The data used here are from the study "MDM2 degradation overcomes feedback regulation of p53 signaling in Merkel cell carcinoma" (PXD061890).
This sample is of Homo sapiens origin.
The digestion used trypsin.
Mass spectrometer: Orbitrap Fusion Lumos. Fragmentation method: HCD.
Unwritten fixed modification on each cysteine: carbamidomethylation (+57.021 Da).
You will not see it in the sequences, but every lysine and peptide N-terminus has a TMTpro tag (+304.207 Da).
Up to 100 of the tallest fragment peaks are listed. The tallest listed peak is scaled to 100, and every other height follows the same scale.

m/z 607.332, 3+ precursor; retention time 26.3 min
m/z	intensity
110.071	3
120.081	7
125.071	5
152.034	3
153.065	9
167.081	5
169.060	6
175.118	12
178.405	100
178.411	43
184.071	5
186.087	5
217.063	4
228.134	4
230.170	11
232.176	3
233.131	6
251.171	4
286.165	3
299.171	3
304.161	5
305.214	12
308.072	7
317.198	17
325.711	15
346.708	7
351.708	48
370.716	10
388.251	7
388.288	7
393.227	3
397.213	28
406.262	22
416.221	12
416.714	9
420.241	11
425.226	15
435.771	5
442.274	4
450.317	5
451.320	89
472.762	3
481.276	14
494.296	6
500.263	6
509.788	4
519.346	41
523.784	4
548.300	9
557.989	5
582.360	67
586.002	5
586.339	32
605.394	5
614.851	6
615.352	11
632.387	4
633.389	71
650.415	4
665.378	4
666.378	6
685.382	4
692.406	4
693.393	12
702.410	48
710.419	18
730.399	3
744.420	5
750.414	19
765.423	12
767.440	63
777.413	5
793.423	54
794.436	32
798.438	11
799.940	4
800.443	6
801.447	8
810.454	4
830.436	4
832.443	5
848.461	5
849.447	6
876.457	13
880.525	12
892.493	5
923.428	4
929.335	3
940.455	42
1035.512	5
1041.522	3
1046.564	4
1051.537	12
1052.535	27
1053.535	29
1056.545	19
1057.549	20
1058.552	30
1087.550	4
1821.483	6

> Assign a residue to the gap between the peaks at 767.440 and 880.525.
They sit 113.085 apart, and that matches leucine or isoleucine (L/I) (residue mass 113.084).

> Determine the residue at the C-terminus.
Lysine, i.e. K.

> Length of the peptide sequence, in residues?
It has 10 residues.

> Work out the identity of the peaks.
y(1) +K (451.320), y(2) +M (582.360), y(3) +Q (710.419), y(4) +G (767.440), y(5) +I (880.525), b(1) +T (406.262), b(2) +L (519.346), b(3) +N (633.389), b(4) +C (793.423), b(5) +M[+15.9949] (940.455), b(6) +I (1053.535), y(3)-H2O (692.406), y(3)-NH3 (693.393), y(4)-NH3 (750.414), b(5)-CH4SO (876.457), b(5)-NH3 (923.428), b(7)-CH4SO (1046.564), a(3) (605.394), a(4) (765.423), IGQ internal (299.171), tag ion (305.214)

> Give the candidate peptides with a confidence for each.
TLNCM[+15.9949]IGQMK
ID confidence: 0.99

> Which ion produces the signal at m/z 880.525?
m/z 880.525 is due to y(5), that is, the last 5 residues (IGQMK), charge 1+.

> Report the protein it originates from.
Exocyst complex component 5 (EXOC5, O00471), residues 539 to 548.

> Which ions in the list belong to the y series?
y1, y2, y3, y4 and y5.

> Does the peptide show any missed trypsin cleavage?
None.